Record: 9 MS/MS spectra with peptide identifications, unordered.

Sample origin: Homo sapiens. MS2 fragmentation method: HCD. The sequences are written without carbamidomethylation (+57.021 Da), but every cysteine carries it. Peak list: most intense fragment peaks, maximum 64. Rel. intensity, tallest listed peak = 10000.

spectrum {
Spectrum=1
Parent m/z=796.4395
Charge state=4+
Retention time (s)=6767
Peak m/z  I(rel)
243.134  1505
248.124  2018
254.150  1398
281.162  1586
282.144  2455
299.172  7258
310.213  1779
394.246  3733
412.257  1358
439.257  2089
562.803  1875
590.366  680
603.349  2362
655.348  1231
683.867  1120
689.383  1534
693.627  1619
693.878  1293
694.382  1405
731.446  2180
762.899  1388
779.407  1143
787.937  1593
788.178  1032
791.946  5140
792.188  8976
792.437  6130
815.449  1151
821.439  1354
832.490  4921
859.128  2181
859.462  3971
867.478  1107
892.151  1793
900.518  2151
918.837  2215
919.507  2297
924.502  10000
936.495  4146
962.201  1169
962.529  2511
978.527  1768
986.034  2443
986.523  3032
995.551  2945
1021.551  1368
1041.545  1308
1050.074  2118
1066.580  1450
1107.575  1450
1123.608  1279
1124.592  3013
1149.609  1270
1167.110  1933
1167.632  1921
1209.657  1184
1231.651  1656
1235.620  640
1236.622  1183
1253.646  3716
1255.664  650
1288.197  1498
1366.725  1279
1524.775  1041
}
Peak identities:
- y24^3, 924.502
- parent-NH3^4, 792.188
- b3, 299.172
- parent-NH3^4+i, 792.437
- parent-H2O^4, 791.946
- y7, 832.490
- y16^2, 936.495
- y22^3+i, 859.462
- b4-H2O, 394.246
- y10, 1253.646
- y9, 1124.592
- y8, 995.551
- y25^3+i, 962.529
- b3-NH3, 282.144
- y17^2, 986.034
- y5, 603.349
- y22^3, 859.128
- y6, 731.446
- b17-NH3^2, 900.518
- y18^2, 1050.074
- int(PVLE), 439.257
- y2, 248.124
- y20^2, 1167.110
- b21-NH3^2, 1167.632
- y9^2, 562.803
- y23^3, 892.151
- int(LPV), 310.213
- y8-NH3, 978.527
- y21^2, 1231.651
- b3-H2O, 281.162
- int(LE), 243.134
- y22^2, 1288.197
- b10-H2O, 1066.580
- y9-NH3, 1107.575
- y13^2, 762.899
- b19-NH3^2, 1021.551
- b4, 412.257
- y21^3, 821.439
- y18-NH3^2, 1041.545
- y19^2, 1123.608
- y11, 1366.725
- y10-NH3, 1236.622
- y25^3, 962.201
- y11^2, 683.867
- y13, 1524.775
- b6-H2O, 590.366
- y10-H2O, 1235.620
Putative IDs:
1) QGLLPVLESFKVSFLSALEEYTKKLNTQ, probability 99%
Cleavages seen: 19 of 27 | Precursor neutral mass: 3181.729 Da

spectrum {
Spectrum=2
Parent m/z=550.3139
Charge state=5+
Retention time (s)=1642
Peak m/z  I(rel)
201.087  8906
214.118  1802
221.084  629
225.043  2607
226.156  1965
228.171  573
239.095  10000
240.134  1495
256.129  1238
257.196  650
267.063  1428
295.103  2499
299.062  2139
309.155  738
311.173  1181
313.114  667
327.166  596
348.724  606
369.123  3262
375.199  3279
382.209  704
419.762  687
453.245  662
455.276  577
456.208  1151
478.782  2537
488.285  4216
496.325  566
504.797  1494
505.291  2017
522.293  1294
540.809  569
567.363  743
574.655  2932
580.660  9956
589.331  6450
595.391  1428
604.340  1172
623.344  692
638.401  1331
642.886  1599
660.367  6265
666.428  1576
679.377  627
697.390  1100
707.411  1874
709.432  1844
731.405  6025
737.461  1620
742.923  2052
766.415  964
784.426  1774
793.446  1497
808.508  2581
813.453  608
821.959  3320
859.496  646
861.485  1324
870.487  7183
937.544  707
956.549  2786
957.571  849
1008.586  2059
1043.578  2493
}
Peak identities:
- y17^3, 580.660
- b2, 201.087
- y17^2, 870.487
- y5, 589.331
- y6, 660.367
- y7, 731.405
- y4, 488.285
- y16^2, 821.959
- y3, 375.199
- y9, 956.549
- y9^2, 478.782
- y10, 1043.578
- b11, 1008.586
- y14^2, 742.923
- int(KP), 226.156
- y13^2, 707.411
- int(AAA), 214.118
- y12^2, 642.886
- y15^2, 793.446
- int(PAA), 240.134
- b11^2, 504.797
- y17-H2O^2, 861.485
- y10^2, 522.293
- int(PGT), 256.129
- int(PAAA), 311.173
- y18^3, 604.340
- int(PGTAE), 456.208
- b10, 937.544
- int(PAAAA), 382.209
- b14-H2O^2, 623.344
- int(PAAAAA), 453.245
- int(KK), 257.196
- y8, 859.496
- y16-NH3^2, 813.453
- int(APGT), 327.166
- int(VK), 228.171
Putative IDs:
1) AEVKKPAAAAAPGTAEKLSPKAATLAER, probability 99%
Cleavages seen: 16 of 27 | Precursor neutral mass: 2746.533 Da

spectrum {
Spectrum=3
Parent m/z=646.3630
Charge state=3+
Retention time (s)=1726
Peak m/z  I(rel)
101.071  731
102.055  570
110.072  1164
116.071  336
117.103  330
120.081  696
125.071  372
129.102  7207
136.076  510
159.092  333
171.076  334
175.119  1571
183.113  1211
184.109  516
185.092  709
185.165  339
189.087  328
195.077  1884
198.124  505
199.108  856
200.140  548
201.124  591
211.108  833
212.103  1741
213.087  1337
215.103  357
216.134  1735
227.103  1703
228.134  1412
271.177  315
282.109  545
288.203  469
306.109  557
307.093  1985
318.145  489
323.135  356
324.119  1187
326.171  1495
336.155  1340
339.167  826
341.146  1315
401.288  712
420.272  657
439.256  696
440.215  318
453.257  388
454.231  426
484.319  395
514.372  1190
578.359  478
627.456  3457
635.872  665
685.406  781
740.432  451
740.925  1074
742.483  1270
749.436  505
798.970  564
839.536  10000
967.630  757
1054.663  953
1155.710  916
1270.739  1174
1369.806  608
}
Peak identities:
- y7, 839.536
- y5, 627.456
- b2-NH3, 195.077
- b2, 212.103
- int(SK), 216.134
- int(PE), 227.103
- y1, 175.119
- int(PEV), 326.171
- int(VQ), 228.134
- int(PD), 213.087
- b3, 341.146
- y6, 742.483
- y4, 514.372
- b3-NH3, 324.119
- y11, 1270.739
- y13-NH3^2, 740.925
- y9, 1054.663
- y10, 1155.710
- int(PE-CO), 199.108
- y12^2, 685.406
- y8, 967.630
- imm. Q, 101.071
- y3, 401.288
- int(PD-CO), 185.092
- int(PDIL), 439.256
- y11^2, 635.872
- y7^2, 420.272
- y12, 1369.806
- imm. E, 102.055
- y14^2, 798.970
- int(VQ-CO), 200.140
- a2, 184.109
- y13^2, 749.436
- int(SK-H2O), 198.124
- y10^2, 578.359
- y2, 288.203
- y13-H2O^2, 740.432
- int(PEVQ), 454.231
- y8^2, 484.319
- int(VD), 215.103
- b3-H2O, 323.135
- int(TS-H2O), 171.076
- int(TS), 189.087
- b4, 440.215
- y2-NH3, 271.177
Putative IDs:
1) NPEVQVDTSKPDILILR, probability 99%
Cleavages seen: 15 of 16 | Precursor neutral mass: 1936.067 Da

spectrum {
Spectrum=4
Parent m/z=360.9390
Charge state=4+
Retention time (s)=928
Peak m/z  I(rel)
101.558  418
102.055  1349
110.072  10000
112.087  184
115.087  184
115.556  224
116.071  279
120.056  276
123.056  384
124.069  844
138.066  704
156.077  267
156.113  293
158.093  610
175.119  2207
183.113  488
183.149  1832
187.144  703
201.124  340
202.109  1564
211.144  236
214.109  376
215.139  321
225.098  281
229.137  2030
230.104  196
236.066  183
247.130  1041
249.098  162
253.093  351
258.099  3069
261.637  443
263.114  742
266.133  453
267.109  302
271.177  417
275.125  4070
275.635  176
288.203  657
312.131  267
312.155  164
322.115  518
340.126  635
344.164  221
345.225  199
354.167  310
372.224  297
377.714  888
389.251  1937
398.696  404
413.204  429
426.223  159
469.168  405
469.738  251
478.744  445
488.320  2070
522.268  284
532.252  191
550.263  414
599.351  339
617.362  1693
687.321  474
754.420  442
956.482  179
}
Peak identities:
- imm. H, 110.072
- b2, 275.125
- y1, 175.119
- y4, 488.320
- y3, 389.251
- int(PI-CO), 183.149
- y5, 617.362
- imm. E, 102.055
- a2, 247.130
- y6^2, 377.714
- b2^2, 138.066
- int(TL-CO), 187.144
- y2, 288.203
- int(SDH), 340.126
- y1-NH3, 158.093
- int(SDH-H2O), 322.115
- int(IS-H2O), 183.113
- b6, 687.321
- y8^2, 478.744
- y6, 754.420
- int(PISD), 413.204
- y2-NH3, 271.177
- int(PISDH), 550.263
- int(SDHE), 469.168
- int(DH), 253.093
- int(IS), 201.124
- y5-H2O, 599.351
- int(TL), 215.139
- b3-H2O, 354.167
- int(HE), 267.109
- y3-NH3, 372.224
- int(DH-CO), 225.098
- y8-H2O^2, 469.738
- int(PI), 211.144
- b6^2, 344.164
- imm. R-NH3, 112.087
- y8, 956.482
- int(HE-H2O), 249.098
- y7-H2O^2, 426.223
Putative IDs:
1) HHPISDHEVTLR, probability 99%
Cleavages seen: 8 of 11 | Precursor neutral mass: 1439.727 Da

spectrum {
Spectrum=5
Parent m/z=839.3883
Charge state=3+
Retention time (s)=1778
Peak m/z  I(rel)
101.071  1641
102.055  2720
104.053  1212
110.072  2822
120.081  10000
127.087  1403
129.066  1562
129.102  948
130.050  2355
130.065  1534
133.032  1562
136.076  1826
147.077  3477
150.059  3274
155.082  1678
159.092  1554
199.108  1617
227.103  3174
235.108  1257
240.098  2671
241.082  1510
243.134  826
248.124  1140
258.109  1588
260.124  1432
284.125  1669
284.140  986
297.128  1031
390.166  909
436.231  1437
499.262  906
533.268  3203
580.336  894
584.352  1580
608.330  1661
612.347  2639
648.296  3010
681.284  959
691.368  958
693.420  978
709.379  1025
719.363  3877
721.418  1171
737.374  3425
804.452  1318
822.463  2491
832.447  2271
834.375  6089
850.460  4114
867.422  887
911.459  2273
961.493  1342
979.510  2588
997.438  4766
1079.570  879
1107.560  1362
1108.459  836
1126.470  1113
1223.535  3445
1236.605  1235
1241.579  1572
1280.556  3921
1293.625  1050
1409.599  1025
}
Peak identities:
- y6, 834.375
- y7, 997.438
- b7, 850.460
- y10, 1280.556
- b6-H2O, 719.363
- y1, 147.077
- y9, 1223.535
- b6, 737.374
- y4, 533.268
- b2, 227.103
- y5, 648.296
- a1, 102.055
- int(EQ-H2O), 240.098
- a7, 822.463
- y1-NH3, 130.050
- b7-H2O, 832.447
- imm. Y, 136.076
- int(GP), 155.082
- int(EGP), 284.125
- int(PRAPW), 608.330
- imm. Q, 101.071
- a2, 199.108
- int(EQ), 258.109
- y1-H2O, 129.066
- imm. W, 159.092
- b4-H2O, 436.231
- int(GP-CO), 127.087
- b9, 1107.560
- b8-H2O, 961.493
- b10, 1236.605
- int(PRAPWI), 721.418
- y2, 248.124
- b11, 1293.625
- a6, 709.379
- y11, 1409.599
- int(PW), 284.140
- int(PEY), 390.166
- a9, 1079.570
- int(IE), 243.134
Putative IDs:
1) EPRAPWIEQEGPEYWDRETQ, probability 99%
Cleavages seen: 12 of 19 | Precursor neutral mass: 2515.143 Da

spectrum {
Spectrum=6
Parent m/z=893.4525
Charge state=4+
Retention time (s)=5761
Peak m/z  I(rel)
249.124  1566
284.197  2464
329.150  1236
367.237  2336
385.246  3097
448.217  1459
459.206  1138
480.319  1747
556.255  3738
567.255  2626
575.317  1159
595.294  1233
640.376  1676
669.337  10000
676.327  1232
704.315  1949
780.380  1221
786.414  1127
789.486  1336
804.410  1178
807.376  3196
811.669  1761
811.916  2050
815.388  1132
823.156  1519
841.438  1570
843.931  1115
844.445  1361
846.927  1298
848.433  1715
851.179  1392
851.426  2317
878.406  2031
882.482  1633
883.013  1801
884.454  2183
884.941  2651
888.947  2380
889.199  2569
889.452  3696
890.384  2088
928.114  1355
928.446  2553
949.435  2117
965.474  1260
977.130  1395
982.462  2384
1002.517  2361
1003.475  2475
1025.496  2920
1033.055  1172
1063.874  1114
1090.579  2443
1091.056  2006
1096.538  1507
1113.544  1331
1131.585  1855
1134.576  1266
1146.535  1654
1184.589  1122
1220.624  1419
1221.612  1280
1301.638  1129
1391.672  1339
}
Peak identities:
- parent-NH3^4+i, 889.452
- b4, 385.246
- y4, 567.255
- parent-NH3^4, 889.199
- y22^3+i, 928.446
- y7, 1003.475
- b3, 284.197
- b19^2, 1090.579
- y23^3, 982.462
- parent-H2O^4, 888.947
- b4-H2O, 367.237
- y6, 890.384
- y5, 704.315
- y8, 1131.585
- b5-H2O, 480.319
- y26^3, 1096.538
- b21^2, 1220.624
- y22^3, 928.114
- y10, 1391.672
- b7, 789.486
- y8-H2O, 1113.544
- y2, 329.150
- b18^2, 1033.055
Putative IDs:
1) GILTLKYPIEHGIITNWDDMEKIWHHTFY, probability 90%
Cleavages seen: 12 of 28 | Precursor neutral mass: 3569.781 Da

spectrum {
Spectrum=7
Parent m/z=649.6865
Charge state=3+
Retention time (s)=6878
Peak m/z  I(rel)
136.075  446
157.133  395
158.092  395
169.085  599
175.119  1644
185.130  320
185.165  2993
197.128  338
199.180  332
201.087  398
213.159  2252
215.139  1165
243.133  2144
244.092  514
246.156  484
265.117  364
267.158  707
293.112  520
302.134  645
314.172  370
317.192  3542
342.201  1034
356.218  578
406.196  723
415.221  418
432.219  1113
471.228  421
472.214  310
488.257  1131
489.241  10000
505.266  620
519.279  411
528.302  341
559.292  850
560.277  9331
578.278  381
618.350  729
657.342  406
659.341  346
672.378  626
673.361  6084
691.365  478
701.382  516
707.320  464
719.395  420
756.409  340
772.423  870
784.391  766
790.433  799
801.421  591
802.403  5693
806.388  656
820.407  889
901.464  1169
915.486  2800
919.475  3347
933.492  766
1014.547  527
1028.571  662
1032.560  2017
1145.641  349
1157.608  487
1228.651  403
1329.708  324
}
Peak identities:
- y5, 489.241
- y6, 560.277
- y7, 673.361
- y8, 802.403
- y3, 317.192
- b8, 919.475
- a2, 185.165
- y9, 915.486
- b2, 213.159
- int(LE), 243.133
- b9, 1032.560
- y1, 175.119
- b8-H2O, 901.464
- int(LT), 215.139
- y4, 432.219
- b3, 342.201
- b7-H2O, 772.423
- b7, 790.433
- y8-H2O, 784.391
- b5, 618.350
- int(LEY), 406.196
- y10, 1028.571
- int(TAE), 302.134
- b4, 505.266
- int(EIL), 356.218
- b9-H2O, 1014.547
- int(EY), 293.112
- b6-H2O, 701.382
- int(AGN(+0.98)), 244.092
- y11, 1157.608
- y2, 246.156
- imm. Y, 136.075
- b6, 719.395
- int(LTAE), 415.221
- int(LEYL), 519.279
- y12, 1228.651
- int(AE), 201.087
- int(LA-CO), 157.133
- y1-NH3, 158.092
- int(AEI), 314.172
- int(EY-CO), 265.117
- b10, 1145.641
- int(LT-H2O), 197.128
- y13, 1329.708
- int(LA), 185.130
- y5-NH3, 472.214
Putative IDs:
1) VLEYLTAEILELAGN(+0.98)AAR, probability 99%
Cleavages seen: 16 of 17 | Precursor neutral mass: 1946.038 Da

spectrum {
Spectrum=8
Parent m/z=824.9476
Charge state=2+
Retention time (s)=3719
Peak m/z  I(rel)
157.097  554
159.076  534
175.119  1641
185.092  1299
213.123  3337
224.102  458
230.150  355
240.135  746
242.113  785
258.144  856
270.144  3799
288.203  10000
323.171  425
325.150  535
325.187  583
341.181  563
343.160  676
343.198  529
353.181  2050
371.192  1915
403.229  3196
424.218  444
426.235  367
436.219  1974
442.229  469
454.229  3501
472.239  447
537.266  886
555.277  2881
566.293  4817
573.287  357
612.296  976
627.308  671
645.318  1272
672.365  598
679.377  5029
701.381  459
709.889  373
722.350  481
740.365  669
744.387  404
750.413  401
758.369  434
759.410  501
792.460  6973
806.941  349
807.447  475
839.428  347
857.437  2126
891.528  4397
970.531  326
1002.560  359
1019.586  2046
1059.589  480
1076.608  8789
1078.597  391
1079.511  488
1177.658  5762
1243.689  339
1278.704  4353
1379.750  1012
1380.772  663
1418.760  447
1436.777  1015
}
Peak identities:
- y2, 288.203
- y9, 1076.608
- y6, 792.460
- y10, 1177.658
- y5, 679.377
- y4, 566.293
- y7, 891.528
- y11, 1278.704
- b3, 270.144
- b5-H2O, 454.229
- b2, 213.123
- y3, 403.229
- b6-H2O, 555.277
- b9, 857.437
- b4-H2O, 353.181
- y8, 1019.586
- b4, 371.192
- y1, 175.119
- y13, 1436.777
- y12, 1379.750
- b7-H2O, 612.296
- int(VGT), 258.144
- int(VGT-H2O), 240.135
- int(VG), 157.097
- int(GT), 159.076
- a4, 343.198
- y9-NH3, 1059.589
- y13-H2O, 1418.760
- b5, 472.239
- b8, 758.369
- y13-H2O^2, 709.889
- y8-NH3, 1002.560
- b6, 573.287
- b9-H2O, 839.428
Putative IDs:
1) (+42.01)-AVGTTTGQVLLYDLR, probability 99%
Cleavages seen: 13 of 14 | Precursor neutral mass: 1647.881 Da

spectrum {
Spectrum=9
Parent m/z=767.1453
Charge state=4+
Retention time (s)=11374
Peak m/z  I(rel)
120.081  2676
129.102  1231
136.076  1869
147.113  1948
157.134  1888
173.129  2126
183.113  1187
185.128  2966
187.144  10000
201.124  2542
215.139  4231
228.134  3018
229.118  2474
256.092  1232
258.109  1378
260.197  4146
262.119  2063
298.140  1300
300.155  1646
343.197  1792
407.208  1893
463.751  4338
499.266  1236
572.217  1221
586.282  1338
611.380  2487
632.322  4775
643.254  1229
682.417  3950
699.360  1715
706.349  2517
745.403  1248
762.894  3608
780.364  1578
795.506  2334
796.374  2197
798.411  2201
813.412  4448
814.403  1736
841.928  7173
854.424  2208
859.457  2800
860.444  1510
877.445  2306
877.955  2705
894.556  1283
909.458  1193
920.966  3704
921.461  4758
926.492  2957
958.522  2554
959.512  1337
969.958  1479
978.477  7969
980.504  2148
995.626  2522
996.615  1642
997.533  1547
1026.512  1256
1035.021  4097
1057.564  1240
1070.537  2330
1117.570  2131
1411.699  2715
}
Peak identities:
- a2, 187.144
- y19^2, 978.477
- y16^2, 841.928
- y6, 632.322
- y18^2+i, 921.461
- b7, 813.412
- b2, 215.139
- y2, 260.197
- y20^2, 1035.021
- y18^2, 920.966
- y14^2, 762.894
- int(NL), 228.134
- int(LA), 185.128
- b8, 926.492
- y8, 859.457
- y13, 1411.699
- y9, 958.522
- int(LN(+0.98)-CO), 201.124
- y13^2, 706.349
- int(LN(+0.98)), 229.118
- y21^2, 1070.537
- y17^2, 877.445
- y15^2, 798.411
- b7-NH3, 796.374
- b9-NH3, 980.504
- y1, 147.113
- int(LA-CO), 157.134
- b3, 343.197
- b6, 699.360
- int(ALN(+0.98)), 300.155
- b9, 997.533
- y19-NH3^2, 969.958
- int(QE), 258.109
- b5, 586.282
- y20-NH3^2, 1026.512
- y7, 745.403
- y1-H2O, 129.102
- b8-NH3, 909.458
Putative IDs:
1) TIQENLNLALN(+0.98)SASAIGCHVVNIGAEDLK, probability 99%
Cleavages seen: 20 of 28 | Precursor neutral mass: 3064.552 Da